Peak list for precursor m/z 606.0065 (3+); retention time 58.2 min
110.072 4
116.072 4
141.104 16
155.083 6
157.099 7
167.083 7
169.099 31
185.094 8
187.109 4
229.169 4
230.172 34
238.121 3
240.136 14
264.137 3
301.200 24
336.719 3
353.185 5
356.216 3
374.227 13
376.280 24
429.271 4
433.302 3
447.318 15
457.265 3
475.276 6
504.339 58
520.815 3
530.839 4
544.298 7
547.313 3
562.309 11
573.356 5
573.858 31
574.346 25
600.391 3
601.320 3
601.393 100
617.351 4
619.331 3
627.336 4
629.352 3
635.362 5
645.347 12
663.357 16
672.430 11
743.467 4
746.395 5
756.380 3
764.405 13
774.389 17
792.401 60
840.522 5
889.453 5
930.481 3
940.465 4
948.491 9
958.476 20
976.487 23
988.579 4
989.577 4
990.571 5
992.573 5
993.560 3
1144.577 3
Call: unassigned

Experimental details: Species: Desulfitobacterium hafniense DCB-2. Experimental condition: strain: DCB-2; material: cells; extract: OFF-Gel peptide fraction; fraction: 05. The digesting enzyme was trypsin. Instrument and fragmentation method: Orbitrap Fusion Lumos, HCD.